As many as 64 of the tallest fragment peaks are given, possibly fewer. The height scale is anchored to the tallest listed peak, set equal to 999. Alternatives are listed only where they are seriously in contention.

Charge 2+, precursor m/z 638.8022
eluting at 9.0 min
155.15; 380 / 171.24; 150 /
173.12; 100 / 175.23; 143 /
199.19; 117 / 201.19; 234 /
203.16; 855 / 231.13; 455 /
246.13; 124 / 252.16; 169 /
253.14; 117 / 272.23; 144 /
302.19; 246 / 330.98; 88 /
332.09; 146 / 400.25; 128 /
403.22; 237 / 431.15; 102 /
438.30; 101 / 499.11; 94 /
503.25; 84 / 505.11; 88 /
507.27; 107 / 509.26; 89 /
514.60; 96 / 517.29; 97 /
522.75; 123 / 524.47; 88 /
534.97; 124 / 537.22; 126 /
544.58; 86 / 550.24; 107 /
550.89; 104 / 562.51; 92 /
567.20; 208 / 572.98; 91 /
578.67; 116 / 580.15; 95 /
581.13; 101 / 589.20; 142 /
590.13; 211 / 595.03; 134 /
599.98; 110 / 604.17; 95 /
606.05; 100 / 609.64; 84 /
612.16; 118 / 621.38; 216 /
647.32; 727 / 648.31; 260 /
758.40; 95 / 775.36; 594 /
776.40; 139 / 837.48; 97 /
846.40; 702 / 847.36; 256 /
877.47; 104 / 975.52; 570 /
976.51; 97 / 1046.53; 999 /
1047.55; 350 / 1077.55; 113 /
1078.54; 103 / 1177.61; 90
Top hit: VMAEAQGSQEAR (high)
Molecular formula: C50H85N17O20S | Calculated monoisotopic mass: 1275.5877 Da | Precursor mass error: +1.6 ppm | Share of listed intensity explained: 56% | Cleavages seen: 9 of 11 | Organism: Mus musculus | Measured neutral mass: 1275.590 Da
Peak annotations:
175.23,y(1) +R
246.13,y(2) +A
503.25,y(4) +QE
647.32,y(6) +GS
775.36,y(7) +Q
846.40,y(8) +A
975.52,y(9) +E
1046.53,y(10) +A
1177.61,y(11) +M
231.13,b(2) +VM
302.19,b(3) +A
431.15,b(4) +E
758.40,y(7)-NH3
203.16,a(2)
403.22,a(4)
648.31,y(6) M+1
776.40,y(7) M+1
847.36,y(8) M+1
976.51,y(9) M+1
1047.55,y(10) M+1

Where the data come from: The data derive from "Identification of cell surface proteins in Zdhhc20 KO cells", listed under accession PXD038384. Taxon: Mus musculus. Sample details: material: pancreatic cancer cells; genotype: wild type (parental); extract: cell surface biotinylation enrichment. The protease used was trypsin. Instrument used: Orbitrap Fusion Lumos. Fragmentation used: HCD. Fragment masses are of low resolution, good to about 0.5 m/z.